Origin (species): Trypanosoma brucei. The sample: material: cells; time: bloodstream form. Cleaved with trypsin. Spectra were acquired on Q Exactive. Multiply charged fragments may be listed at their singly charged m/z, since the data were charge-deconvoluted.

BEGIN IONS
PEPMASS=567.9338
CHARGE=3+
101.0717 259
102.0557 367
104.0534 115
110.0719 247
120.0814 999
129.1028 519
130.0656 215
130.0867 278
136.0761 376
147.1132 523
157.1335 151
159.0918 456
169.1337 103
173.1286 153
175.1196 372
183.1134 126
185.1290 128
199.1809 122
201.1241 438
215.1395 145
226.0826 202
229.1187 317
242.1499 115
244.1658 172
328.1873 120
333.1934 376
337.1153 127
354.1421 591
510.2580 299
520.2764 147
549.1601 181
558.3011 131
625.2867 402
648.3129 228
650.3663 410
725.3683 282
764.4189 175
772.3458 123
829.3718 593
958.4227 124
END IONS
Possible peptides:
  VEVDSLTEGFDFSEK, probability 0.99
PTMs: none
Precursor error: +0.9 ppm
Explained intensity: 47%
Bond coverage: 8 of 14
Source protein: Glucose-regulated protein 78, putative (Tb11.02.5450, Q384Q5)
Taxon: Trypanosoma brucei
Order not fixed by the main ion series: V1-E2, D4-T7, F12-E14
Peak assignments: 147.1132 y1; 510.2580 y4; 625.2867 y5; 772.3458 y6; 829.3718 y7; 958.4227 y8; 229.1187 b2; 328.1873 b3; 129.1028 y1-18; 130.0867 y1-17; 130.0656 y2-17^2; 201.1241 a2; 102.0557 imm. E; 120.0814 imm. F